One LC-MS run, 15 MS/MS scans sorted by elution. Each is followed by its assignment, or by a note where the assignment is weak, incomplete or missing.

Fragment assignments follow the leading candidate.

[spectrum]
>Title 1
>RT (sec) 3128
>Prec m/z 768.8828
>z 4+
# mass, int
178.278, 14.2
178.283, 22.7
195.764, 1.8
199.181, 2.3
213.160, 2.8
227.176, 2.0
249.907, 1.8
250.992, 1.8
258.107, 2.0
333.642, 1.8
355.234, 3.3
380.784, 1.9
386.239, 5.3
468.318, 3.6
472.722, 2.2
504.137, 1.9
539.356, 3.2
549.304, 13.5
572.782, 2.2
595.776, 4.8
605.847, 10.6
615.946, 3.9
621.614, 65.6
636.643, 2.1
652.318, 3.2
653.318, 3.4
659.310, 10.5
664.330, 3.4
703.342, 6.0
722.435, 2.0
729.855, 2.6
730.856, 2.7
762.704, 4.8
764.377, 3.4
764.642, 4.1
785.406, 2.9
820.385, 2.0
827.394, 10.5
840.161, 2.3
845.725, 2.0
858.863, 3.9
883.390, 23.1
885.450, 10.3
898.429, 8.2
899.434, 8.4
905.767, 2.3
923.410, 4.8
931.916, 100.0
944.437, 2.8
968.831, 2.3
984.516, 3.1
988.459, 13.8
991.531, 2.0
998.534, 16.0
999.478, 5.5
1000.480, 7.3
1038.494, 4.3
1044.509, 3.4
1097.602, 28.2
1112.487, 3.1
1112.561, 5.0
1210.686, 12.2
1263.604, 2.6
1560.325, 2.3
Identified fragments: 883.390 (y16²⁺) | 931.916 (y17²⁺ +P) | 621.614 (y17³⁺) | 988.459 (y18²⁺ +I) | 659.310 (y18³⁺) | 227.176 (b2 +LL) | 355.234 (b3 +Q) | 468.318 (b4 +L) | 539.356 (b5 +A) | 885.450 (b8 +GC[+71.0371]D) | 998.534 (b9 +I) | 1097.602 (b10 +V) | 1210.686 (b11 +I) | 923.410 (y17-NH3²⁺) | 199.181 (a2) | 764.377 (precursor-H2O⁴⁺) | 213.160 (internal IV) | 258.107 (internal EQ)
Best match: LLQLAGC[+71.0371]DIVIPPEQAC[+71.0371]C[+71.0371]GALHGHSGEK
Reliability: fairly high
Other candidates: n/a
Measured neutral mass: 3071.502 Da

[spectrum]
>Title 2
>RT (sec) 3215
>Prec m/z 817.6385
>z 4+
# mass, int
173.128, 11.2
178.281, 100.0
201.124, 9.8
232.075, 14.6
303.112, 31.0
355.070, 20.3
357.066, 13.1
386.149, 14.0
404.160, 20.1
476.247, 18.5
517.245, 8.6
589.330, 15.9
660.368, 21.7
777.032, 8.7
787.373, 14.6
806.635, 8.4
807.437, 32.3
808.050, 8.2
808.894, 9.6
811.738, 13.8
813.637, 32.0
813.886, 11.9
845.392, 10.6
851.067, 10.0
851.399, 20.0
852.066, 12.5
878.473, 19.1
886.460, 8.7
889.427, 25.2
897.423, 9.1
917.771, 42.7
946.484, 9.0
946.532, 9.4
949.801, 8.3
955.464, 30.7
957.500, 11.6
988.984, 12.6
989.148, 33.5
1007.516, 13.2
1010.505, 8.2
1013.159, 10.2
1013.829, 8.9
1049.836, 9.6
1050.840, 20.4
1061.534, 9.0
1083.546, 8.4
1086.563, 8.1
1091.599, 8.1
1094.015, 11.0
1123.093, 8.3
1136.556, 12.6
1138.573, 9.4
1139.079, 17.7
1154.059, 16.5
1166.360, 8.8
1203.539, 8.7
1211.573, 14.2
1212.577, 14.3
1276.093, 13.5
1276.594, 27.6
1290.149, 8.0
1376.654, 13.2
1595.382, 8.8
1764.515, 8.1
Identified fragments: 946.484 (y8) | 1083.546 (y9 +H) | 1212.577 (y10 +E) | 1010.505 (y17²⁺) | 1154.059 (y20²⁺ +GET) | 1211.573 (y21²⁺ +D) | 808.050 (y21³⁺) | 1276.093 (y22²⁺ +E) | 851.067 (y22³⁺) | 917.771 (y24³⁺ +SI) | 955.464 (y25³⁺ +I) | 989.148 (y26³⁺ +T) | 232.075 (b2 +C[+71.0371]G) | 303.112 (b3 +A) | 404.160 (b4 +T) | 517.245 (b5 +I) | 386.149 (b4-H2O) | 851.399 (y22³⁺ isotope) | 1276.594 (y22²⁺ isotope)
Best match: C[+71.0371]GATISIEDGETDEHVTIIEHLNNEDITK
Reliability: fairly high
Other candidates: n/a
Measured neutral mass: 3266.525 Da

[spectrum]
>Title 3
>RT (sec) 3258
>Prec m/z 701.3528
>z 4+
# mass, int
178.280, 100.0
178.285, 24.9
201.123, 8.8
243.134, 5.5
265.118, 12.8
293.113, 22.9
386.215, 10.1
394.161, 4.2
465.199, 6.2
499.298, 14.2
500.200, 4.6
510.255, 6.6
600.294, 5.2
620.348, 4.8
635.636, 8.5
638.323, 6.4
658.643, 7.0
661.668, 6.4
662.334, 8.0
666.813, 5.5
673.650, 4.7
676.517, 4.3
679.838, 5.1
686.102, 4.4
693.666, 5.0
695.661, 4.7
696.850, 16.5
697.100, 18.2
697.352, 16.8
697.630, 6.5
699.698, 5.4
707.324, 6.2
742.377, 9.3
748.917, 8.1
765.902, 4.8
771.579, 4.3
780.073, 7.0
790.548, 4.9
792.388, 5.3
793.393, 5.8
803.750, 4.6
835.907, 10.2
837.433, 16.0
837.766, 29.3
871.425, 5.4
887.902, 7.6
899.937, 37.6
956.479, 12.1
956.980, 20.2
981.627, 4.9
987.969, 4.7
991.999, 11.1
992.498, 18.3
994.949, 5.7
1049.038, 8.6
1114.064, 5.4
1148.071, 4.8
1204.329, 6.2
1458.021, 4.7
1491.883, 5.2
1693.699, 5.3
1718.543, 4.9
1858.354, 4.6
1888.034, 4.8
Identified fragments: 792.388 (y14²⁺) | 835.907 (y15²⁺ +S) | 871.425 (y16²⁺ +A) | 899.937 (y17²⁺ +G) | 600.294 (y17³⁺) | 956.479 (y18²⁺ +L) | 991.999 (y19²⁺ +A) | 661.668 (y19³⁺) | 742.377 (y21³⁺ +EI) | 780.073 (y22³⁺ +I) | 803.750 (y23³⁺ +A) | 837.433 (y24³⁺ +T) | 293.113 (b2 +YE) | 394.161 (b3 +T) | 465.199 (b4 +A) | 707.324 (b6 +IE) | 265.118 (a2) | 696.850 (precursor-H2O⁴⁺) | 697.100 (precursor-NH3⁴⁺) | 697.352 (precursor-NH3⁴⁺ isotope) | 837.766 (y24³⁺ isotope) | 956.980 (y18²⁺ isotope) | 992.498 (y19²⁺ isotope)
Best match: YETAIEIALGASAQHVVTDDEQSARK
Reliability: fairly high
Other candidates: n/a
Modified residues: none
Measured neutral mass: 2801.382 Da

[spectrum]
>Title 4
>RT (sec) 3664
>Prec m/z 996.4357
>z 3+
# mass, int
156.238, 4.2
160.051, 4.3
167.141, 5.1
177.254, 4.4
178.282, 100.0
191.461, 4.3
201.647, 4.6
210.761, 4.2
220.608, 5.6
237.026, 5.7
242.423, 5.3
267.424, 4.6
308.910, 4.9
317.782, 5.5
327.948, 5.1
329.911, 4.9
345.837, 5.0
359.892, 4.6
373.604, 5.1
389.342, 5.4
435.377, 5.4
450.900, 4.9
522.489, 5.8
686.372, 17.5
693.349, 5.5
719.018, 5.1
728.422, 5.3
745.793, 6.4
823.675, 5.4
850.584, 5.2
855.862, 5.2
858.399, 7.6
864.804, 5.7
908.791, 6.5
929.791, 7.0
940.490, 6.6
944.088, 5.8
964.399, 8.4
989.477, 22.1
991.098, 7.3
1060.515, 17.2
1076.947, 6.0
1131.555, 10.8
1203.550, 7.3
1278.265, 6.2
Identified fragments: 686.372 (y6) | 989.477 (y9 +STD) | 1060.515 (y10 +A) | 1131.555 (y11 +A) | 858.399 (b7) | 964.399 (b16²⁺)
Best match: EHTVDYIGFSYYM[Oxidation]SM[Oxidation]AASTDPEELAK
Reliability: low
Other candidates: n/a
Measured neutral mass: 2986.285 Da

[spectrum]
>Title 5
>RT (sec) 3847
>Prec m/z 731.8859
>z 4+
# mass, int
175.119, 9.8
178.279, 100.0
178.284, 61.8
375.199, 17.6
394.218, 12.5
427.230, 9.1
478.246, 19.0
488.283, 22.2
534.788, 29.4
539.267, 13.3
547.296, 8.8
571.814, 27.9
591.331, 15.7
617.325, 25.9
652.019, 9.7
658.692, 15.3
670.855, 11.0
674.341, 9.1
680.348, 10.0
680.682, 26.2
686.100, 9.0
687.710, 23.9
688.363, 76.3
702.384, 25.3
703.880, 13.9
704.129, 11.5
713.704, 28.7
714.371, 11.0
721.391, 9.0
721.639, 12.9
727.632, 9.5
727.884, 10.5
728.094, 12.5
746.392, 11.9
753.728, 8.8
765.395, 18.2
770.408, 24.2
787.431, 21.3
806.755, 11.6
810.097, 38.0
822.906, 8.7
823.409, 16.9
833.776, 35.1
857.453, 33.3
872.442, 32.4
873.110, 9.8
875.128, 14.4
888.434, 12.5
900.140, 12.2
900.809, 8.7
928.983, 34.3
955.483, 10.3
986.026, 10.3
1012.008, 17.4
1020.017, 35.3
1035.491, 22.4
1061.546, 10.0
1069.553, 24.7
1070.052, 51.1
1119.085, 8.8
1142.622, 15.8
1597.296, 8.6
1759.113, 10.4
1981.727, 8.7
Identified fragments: 175.119 (y1 +R) | 375.199 (y3 +AE) | 488.283 (y4 +I) | 617.325 (y5 +E) | 688.363 (y6 +A) | 787.431 (y7 +V) | 394.218 (y7²⁺) | 765.395 (y14²⁺) | 822.906 (y15²⁺ +D) | 872.442 (y16²⁺ +V) | 928.983 (y17²⁺ +I) | 955.483 (b9) | 478.246 (b9²⁺) | 534.788 (b10²⁺ +I) | 591.331 (b11²⁺ +I) | 1020.017 (b19²⁺) | 680.348 (b19³⁺) | 1069.553 (b20²⁺ +V) | 1119.085 (b21²⁺ +V) | 746.392 (b21³⁺) | 770.408 (y7-NH3) | 727.632 (precursor-NH3⁴⁺) | 727.884 (precursor-NH3⁴⁺ isotope) | 823.409 (y15²⁺ isotope) | 1070.052 (b20²⁺ isotope)
Best match: QQKAEELGAIIVDPSKTDDVVAEIAER
Reliability: fairly high
Other candidates: n/a
Modified residues: none
Measured neutral mass: 2923.514 Da

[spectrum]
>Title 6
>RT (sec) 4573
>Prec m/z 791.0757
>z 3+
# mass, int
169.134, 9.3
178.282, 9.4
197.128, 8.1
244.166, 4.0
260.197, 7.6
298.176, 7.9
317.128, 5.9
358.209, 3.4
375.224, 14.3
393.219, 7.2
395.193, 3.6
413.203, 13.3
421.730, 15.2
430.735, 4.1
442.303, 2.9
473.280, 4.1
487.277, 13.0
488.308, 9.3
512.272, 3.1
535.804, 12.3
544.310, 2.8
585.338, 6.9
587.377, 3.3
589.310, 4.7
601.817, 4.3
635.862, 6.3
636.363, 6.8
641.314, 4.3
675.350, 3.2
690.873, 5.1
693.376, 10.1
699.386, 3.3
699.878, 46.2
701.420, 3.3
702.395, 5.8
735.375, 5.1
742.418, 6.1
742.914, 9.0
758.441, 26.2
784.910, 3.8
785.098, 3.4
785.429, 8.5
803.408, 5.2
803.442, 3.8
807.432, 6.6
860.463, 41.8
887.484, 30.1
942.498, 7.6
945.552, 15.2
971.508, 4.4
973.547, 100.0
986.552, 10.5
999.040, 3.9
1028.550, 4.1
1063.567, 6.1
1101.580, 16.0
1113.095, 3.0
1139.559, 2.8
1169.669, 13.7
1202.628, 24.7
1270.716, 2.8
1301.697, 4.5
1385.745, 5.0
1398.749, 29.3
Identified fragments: 244.166 (y2 +PK) | 358.209 (y3 +N) | 544.310 (y5 +SV) | 675.350 (y6 +M) | 803.408 (y7 +Q) | 971.508 (y18²⁺) | 1063.567 (y20²⁺ +AI) | 317.128 (b3 +C[+71.0371]AA) | 735.375 (b14²⁺) | 784.910 (b15²⁺ +V) | 1139.559 (b11-NH3)
Best match: C[+71.0371]AAIDLAGRDVLEAVQMSVNPK
Reliability: fairly high
Other candidates: n/a
Measured neutral mass: 2370.205 Da

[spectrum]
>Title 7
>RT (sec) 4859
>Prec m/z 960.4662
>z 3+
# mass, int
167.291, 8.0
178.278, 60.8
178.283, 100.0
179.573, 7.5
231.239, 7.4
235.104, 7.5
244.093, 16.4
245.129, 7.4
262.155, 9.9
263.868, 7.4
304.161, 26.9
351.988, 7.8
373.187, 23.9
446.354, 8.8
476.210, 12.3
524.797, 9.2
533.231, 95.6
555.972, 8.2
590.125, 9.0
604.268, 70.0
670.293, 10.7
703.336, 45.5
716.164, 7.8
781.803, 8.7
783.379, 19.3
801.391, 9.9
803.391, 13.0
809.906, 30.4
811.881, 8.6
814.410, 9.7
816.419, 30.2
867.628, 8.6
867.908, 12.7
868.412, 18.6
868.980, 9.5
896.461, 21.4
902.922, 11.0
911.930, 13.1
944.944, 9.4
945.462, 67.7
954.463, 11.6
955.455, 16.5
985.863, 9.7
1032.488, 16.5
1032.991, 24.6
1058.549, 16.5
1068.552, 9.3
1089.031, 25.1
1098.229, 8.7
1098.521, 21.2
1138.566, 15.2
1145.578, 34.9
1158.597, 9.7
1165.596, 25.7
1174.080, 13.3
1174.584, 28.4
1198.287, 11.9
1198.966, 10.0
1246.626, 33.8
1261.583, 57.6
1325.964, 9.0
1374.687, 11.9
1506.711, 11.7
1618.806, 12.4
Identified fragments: 304.161 (y2 +ER) | 476.210 (y4 +GD) | 533.231 (y5 +G) | 604.268 (y6 +A) | 703.336 (y7 +V) | 816.419 (y8 +L) | 945.462 (y9 +E) | 1058.549 (y10 +I) | 1145.578 (y11 +S) | 1246.626 (y12 +T) | 1374.687 (y13 +Q) | 1618.806 (y15 +PF) | 809.906 (y15²⁺) | 670.293 (b5) | 783.379 (b6 +L) | 896.461 (b7 +L) | 1098.521 (b9 +SD) | 1261.583 (b10 +Y) | 867.908 (b14²⁺) | 1032.488 (b17²⁺ +SIE) | 1089.031 (b18²⁺ +L) | 1138.566 (b19²⁺ +V) | 1174.080 (b20²⁺ +A) | 801.391 (y15-NH3²⁺) | 954.463 (precursor-H2O³⁺) | 245.129 (internal PF) | 373.187 (internal PFQ) | 868.412 (b14²⁺ isotope) | 1032.991 (b17²⁺ isotope) | 1174.584 (b20²⁺ isotope)
Best match: EHFQQLLSDYPFQTSIELVAGGDER
Reliability: high
Other candidates: n/a
Modified residues: none
Measured neutral mass: 2878.377 Da

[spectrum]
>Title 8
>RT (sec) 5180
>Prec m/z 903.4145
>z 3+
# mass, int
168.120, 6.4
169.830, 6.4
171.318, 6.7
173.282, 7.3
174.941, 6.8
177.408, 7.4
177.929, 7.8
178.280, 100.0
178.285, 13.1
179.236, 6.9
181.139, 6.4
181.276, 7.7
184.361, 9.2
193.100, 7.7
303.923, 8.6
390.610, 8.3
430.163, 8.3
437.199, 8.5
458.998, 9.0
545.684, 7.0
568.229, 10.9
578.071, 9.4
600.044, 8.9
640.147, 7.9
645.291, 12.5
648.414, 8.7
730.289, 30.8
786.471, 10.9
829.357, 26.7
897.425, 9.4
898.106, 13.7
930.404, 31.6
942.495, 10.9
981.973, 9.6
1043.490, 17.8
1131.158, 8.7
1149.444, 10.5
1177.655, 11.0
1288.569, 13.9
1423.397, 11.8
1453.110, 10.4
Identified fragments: 730.289 (y5) | 829.357 (y6 +V) | 930.404 (y7 +T) | 1043.490 (y8 +L) | 1288.569 (y10 +C[+71.0371]A)
Best match: GSTGVEMEALTSASVC[+71.0371]ALTVYDMC[+71.0371]K
Reliability: low
Other candidates: n/a
Measured neutral mass: 2707.222 Da

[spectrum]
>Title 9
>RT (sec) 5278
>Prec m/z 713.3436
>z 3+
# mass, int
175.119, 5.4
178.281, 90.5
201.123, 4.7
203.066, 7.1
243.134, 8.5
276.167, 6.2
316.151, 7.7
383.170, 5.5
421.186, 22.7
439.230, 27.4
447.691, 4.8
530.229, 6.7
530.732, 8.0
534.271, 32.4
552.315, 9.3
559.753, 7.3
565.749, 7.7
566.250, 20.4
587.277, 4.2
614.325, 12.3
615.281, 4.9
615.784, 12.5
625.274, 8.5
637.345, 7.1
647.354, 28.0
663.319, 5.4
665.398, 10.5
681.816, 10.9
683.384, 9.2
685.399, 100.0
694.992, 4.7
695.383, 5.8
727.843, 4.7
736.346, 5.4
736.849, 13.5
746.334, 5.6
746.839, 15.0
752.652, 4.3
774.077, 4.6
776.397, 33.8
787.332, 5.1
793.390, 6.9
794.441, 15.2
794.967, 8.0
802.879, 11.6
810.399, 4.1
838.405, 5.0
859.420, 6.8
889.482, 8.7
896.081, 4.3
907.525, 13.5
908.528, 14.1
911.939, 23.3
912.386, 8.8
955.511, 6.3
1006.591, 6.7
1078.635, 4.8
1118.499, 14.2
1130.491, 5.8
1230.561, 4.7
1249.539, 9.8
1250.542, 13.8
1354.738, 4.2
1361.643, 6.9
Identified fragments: 175.119 (y1 +R) | 421.186 (y3 +MD) | 534.271 (y4 +I) | 647.354 (y5 +L) | 776.397 (y6 +E) | 889.482 (y7 +L) | 1361.643 (y11) | 838.405 (y14²⁺ +GKE) | 911.939 (y15²⁺ +F) | 203.066 (b2 +SD) | 316.151 (b3 +I) | 1118.499 (b10) | 559.753 (b10²⁺) | 1249.539 (b11 +M) | 625.274 (b11²⁺) | 681.816 (b12²⁺ +L) | 746.334 (b13²⁺ +E) | 802.879 (b14²⁺ +L) | 859.420 (b15²⁺ +I) | 736.849 (y12-H2O²⁺) | 1250.542 (b11 isotope)
Best match: SDIFGKEPDEMLELIMDR
Reliability: high
Other candidates: n/a
Modified residues: none
Measured neutral mass: 2137.009 Da

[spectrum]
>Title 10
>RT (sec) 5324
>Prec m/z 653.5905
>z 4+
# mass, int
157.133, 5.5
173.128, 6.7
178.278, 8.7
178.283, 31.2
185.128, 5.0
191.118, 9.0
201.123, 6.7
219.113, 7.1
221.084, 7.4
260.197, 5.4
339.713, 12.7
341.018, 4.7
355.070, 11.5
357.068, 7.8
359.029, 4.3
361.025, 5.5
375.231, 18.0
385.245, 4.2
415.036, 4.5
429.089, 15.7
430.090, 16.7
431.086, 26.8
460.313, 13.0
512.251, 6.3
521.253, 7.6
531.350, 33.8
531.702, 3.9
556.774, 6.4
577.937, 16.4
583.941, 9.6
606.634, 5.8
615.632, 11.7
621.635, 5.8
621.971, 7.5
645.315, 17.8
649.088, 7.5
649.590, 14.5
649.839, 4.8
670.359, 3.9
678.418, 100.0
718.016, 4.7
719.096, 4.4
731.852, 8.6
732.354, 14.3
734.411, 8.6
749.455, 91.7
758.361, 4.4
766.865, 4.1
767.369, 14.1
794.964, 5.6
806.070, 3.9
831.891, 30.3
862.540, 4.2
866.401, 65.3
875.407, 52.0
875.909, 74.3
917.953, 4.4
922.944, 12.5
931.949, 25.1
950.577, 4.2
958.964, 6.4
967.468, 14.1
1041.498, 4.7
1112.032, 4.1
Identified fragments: 260.197 (y2 +LK) | 460.313 (y4 +SI) | 531.350 (y5 +A) | 678.418 (y6 +F) | 339.713 (y6²⁺) | 749.455 (y7 +A) | 375.231 (y7²⁺) | 862.540 (y8 +L) | 219.113 (b2 +AF) | 731.852 (b12²⁺) | 767.369 (b13²⁺ +A) | 831.891 (b14²⁺ +E) | 875.407 (b15²⁺ +S) | 583.941 (b15³⁺) | 931.949 (b16²⁺ +L) | 621.635 (b16³⁺) | 967.468 (b17²⁺ +A) | 645.315 (b17³⁺) | 718.016 (b19³⁺ +FA) | 758.361 (b13-H2O²⁺) | 866.401 (b15-H2O²⁺) | 922.944 (b16-H2O²⁺) | 191.118 (a2) | 649.088 (precursor-H2O⁴⁺) | 157.133 (internal LA-CO) | 173.128 (internal SL-CO) | 185.128 (internal LA) | 201.123 (internal SL) | 385.245 (internal ASIL) | 621.971 (b16³⁺ isotope) | 732.354 (b12²⁺ isotope) | 875.909 (b15²⁺ isotope)
Best match: AFDDDRKVEWSLAESLAFASILK
Reliability: fairly high
Other candidates: n/a
Modified residues: none
Measured neutral mass: 2610.333 Da

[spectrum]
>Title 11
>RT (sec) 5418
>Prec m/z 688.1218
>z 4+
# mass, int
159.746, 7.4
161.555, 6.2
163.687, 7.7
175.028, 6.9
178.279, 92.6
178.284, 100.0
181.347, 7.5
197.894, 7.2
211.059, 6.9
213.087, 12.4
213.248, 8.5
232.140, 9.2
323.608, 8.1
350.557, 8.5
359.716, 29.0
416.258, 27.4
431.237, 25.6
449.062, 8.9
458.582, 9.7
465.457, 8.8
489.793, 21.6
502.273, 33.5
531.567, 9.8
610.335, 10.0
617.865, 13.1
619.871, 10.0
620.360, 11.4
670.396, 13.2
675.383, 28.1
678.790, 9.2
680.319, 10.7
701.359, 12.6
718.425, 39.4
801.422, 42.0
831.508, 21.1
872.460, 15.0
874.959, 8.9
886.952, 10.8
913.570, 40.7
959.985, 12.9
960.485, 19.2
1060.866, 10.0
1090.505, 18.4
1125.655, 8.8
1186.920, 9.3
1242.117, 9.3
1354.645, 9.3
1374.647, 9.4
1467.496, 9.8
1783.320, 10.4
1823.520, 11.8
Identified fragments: 232.140 (y2 +GR) | 431.237 (y4 +AQ) | 502.273 (y5 +A) | 801.422 (y8 +GEL) | 872.460 (y9 +A) | 959.985 (y20²⁺) | 718.425 (b7) | 359.716 (b7²⁺) | 831.508 (b8 +L) | 416.258 (b8²⁺) | 489.793 (b9²⁺ +F) | 675.383 (b13²⁺) | 960.485 (y20²⁺ isotope)
Best match: HGTPLLVLFGSNLGTAEGIAGELAAQGR
Reliability: fairly high
Other candidates: n/a
Modified residues: none
Measured neutral mass: 2748.458 Da

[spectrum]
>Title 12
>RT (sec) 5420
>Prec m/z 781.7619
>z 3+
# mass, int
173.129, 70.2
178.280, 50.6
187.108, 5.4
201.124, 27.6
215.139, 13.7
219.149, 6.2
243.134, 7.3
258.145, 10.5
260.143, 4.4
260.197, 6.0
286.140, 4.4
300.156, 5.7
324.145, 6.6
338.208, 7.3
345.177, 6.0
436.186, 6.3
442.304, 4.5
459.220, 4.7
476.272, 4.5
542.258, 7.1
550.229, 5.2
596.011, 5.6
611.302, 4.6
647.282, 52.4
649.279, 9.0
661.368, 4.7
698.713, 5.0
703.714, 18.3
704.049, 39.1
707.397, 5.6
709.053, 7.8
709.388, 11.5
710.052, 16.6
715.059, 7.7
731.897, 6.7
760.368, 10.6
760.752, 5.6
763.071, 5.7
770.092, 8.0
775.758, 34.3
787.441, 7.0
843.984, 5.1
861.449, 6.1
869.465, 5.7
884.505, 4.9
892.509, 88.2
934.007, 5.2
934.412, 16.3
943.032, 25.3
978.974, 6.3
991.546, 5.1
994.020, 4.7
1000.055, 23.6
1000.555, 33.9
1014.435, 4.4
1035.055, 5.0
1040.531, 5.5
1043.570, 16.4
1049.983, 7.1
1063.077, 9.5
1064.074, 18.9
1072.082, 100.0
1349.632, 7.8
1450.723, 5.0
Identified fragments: 260.197 (y2 +LK) | 476.272 (y4 +SE) | 787.441 (y14²⁺) | 843.984 (y15²⁺ +I) | 892.509 (y16²⁺ +P) | 943.032 (y17²⁺ +T) | 1000.055 (y18²⁺ +N) | 1043.570 (y19²⁺ +S) | 1072.082 (y20²⁺ +G) | 715.059 (y20³⁺) | 201.124 (b2 +SL) | 258.145 (b3 +G) | 345.177 (b4 +S) | 459.220 (b5 +N) | 991.546 (y18-NH3²⁺) | 1035.055 (y19-NH3²⁺) | 1063.077 (y20-H2O²⁺) | 542.258 (b6-H2O) | 173.129 (a2) | 775.758 (precursor-H2O³⁺) | 215.139 (internal TL) | 243.134 (internal EL) | 1000.555 (y18²⁺ isotope)
Best match: SLGSNTPINMIRATLQGLSELK
Reliability: fairly high
Other candidates: n/a
Modified residues: none
Measured neutral mass: 2342.264 Da

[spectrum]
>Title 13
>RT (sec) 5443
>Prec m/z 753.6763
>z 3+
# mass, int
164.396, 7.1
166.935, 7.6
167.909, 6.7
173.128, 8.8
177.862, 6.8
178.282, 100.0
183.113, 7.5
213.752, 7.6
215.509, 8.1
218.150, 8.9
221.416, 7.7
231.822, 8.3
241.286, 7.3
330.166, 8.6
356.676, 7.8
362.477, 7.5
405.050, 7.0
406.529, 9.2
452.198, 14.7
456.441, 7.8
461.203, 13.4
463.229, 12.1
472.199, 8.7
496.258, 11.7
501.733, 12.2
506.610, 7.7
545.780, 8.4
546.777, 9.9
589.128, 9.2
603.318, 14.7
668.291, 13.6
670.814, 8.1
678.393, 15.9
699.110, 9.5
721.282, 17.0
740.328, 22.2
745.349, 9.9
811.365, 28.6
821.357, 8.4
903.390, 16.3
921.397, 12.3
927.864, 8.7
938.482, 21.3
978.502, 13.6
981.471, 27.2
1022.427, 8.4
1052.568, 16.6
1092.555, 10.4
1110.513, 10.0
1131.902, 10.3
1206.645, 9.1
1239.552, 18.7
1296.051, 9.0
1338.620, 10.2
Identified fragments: 218.150 (y2 +AK) | 496.258 (y4 +FM) | 740.328 (y6 +DE) | 811.365 (y7 +A) | 981.471 (y9 +GI) | 1110.513 (y10 +E) | 1239.552 (y11 +E) | 1338.620 (y12 +V) | 721.282 (b6) | 921.397 (b8 +VT) | 903.390 (b8-H2O) | 330.166 (internal TVE)
Best match: C[+71.0371]MAC[+71.0371]AVVTVEEGIADEFMAK
Reliability: fairly high
Other candidates: n/a
Measured neutral mass: 2258.007 Da

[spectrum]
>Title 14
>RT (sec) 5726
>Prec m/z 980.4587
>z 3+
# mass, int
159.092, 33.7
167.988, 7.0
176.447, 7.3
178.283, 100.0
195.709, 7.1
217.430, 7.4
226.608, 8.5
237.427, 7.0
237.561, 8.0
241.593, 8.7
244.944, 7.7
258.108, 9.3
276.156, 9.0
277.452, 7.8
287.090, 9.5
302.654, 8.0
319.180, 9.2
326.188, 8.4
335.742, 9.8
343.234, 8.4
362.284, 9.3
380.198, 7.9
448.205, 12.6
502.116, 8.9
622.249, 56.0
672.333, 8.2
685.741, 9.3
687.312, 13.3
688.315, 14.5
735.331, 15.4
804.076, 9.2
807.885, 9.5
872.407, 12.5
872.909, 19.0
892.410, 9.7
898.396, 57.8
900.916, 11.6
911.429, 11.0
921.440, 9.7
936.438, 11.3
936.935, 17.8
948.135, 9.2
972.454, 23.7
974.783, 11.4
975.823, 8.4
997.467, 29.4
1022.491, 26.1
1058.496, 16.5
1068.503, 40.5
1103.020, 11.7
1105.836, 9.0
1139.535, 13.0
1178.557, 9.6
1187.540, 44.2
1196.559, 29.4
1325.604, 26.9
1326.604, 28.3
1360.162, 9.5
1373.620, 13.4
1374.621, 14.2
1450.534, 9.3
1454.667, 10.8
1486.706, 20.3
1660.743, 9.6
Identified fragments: 276.156 (y2 +EK) | 448.205 (y4 +GD) | 622.249 (y5 +C[+71.0371]) | 735.331 (y6 +I) | 898.396 (y7 +Y) | 997.467 (y8 +V) | 1068.503 (y9 +A) | 1139.535 (y10 +A) | 1196.559 (y11 +G) | 1325.604 (y12 +E) | 911.429 (b8) | 1058.496 (b9 +F) | 1187.540 (b10 +E) | 1373.620 (b11 +W) | 687.312 (b11²⁺) | 1486.706 (b12 +L) | 807.885 (b13²⁺ +Q) | 872.407 (b14²⁺ +E) | 900.916 (b15²⁺ +G) | 936.438 (b16²⁺ +A) | 1103.020 (b19²⁺ +AVY) | 1178.557 (y11-H2O) | 892.410 (b15-NH3²⁺) | 974.783 (precursor-NH3³⁺) | 258.108 (internal QE) | 159.092 (immonium W) | 872.909 (b14²⁺ isotope) | 936.935 (b16²⁺ isotope) | 1326.604 (y12 isotope) | 1374.621 (b11 isotope)
Best match: MLEHSAELFEWLQEGAAVYIC[+71.0371]GDEK
Reliability: fairly high
Other candidates: n/a
Measured neutral mass: 2938.354 Da

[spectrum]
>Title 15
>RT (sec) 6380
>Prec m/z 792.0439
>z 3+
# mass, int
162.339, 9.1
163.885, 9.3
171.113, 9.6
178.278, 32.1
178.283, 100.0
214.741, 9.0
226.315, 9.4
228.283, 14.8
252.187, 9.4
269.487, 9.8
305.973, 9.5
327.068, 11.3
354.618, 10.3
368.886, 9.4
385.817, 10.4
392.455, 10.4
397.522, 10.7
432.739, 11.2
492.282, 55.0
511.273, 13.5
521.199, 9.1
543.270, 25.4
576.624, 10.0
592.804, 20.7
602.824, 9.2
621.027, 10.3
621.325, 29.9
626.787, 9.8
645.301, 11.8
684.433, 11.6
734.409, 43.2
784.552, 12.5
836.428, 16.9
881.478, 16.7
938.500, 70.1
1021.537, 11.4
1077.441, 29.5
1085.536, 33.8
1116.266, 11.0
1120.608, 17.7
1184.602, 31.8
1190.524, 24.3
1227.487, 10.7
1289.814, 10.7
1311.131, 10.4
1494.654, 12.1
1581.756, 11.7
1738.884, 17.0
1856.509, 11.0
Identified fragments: 492.282 (y4) | 621.325 (y5 +E) | 734.409 (y6 +I) | 881.478 (y7 +F) | 938.500 (y8 +G) | 1085.536 (y9 +M[Oxidation]) | 543.270 (y9²⁺) | 1184.602 (y10 +V) | 592.804 (y10²⁺) | 171.113 (b2 +GI) | 1077.441 (b10) | 1190.524 (b11 +I) | 1021.537 (y9-CH4SO) | 511.273 (y9-CH4SO²⁺) | 1120.608 (y10-CH4SO)
Best match: GISEEEATEMIVM[Oxidation]GFIEPFTK
Reliability: fairly high
Other candidates: n/a
Modified residues: oxidation on M13
Measured neutral mass: 2373.110 Da

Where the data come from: Organism: Bacillus subtilis subsp. subtilis str. 168. Cells crosslinked in suspension with DSSO, lysed; soluble proteome fractionated by protein SEC into pools; tryptic digestion; crosslinked peptides enriched by SCX and separated by peptide SEC; Orbitrap Fusion Lumos or Q Exactive HF LC-MS/MS. The sample: strain: 168; material: cells, soluble proteome; treatment: in-cell crosslinking with DSSO; extract: crosslinked peptides enriched by cation exchange and size exclusion chromatography. The sample was digested using trypsin. Acquired on Orbitrap Fusion Lumos.